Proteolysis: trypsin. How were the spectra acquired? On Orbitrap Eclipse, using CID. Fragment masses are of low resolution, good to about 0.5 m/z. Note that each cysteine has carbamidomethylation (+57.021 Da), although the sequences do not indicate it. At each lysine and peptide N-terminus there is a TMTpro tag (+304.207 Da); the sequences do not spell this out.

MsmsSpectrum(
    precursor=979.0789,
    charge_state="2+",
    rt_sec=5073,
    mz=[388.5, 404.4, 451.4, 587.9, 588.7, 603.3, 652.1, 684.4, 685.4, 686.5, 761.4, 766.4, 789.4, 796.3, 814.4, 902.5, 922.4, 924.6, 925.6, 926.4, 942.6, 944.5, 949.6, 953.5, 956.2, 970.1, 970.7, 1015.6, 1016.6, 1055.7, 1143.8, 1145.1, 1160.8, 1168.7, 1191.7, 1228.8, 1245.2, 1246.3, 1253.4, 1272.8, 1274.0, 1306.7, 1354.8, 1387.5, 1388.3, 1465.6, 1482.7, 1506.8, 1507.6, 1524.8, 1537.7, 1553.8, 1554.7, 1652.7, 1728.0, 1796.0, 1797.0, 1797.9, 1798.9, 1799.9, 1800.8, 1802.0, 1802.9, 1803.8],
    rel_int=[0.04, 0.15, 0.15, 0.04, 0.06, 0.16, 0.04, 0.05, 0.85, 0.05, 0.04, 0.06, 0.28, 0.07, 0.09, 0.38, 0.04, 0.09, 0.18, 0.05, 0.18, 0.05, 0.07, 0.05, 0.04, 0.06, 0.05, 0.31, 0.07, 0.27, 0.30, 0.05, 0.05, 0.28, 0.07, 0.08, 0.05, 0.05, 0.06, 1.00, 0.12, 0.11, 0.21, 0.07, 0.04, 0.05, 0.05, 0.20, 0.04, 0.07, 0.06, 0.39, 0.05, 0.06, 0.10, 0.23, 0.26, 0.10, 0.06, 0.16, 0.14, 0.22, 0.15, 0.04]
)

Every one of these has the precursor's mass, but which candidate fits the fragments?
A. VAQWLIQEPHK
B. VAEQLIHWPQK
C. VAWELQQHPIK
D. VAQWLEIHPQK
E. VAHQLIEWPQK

A, peptide VAQWLIQEPHK.

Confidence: 0.99
Annotated peaks:
y(1) 451.4
y(3) 685.4
y(4) 814.4
y(5) 942.6
y(6) 1055.7
y(7) 1168.7
y(8) 1354.8
y(9) 1482.7
y(10) 1553.8
b(1) 404.4
b(3) 603.3
b(4) 789.4
b(5) 902.5
b(6) 1015.6
b(7) 1143.8
b(8) 1272.8
b(10) 1506.8
y(5)-H2O 924.6
y(5)-NH3 925.6
a(4) 761.4
p-H2O^2 970.1
y(3) M+1 686.5
y(5)-NH3 M+1 926.4
b(6) M+1 1016.6
b(8) M+1 1274.0
b(10) M+1 1507.6
y(10) M+1 1554.7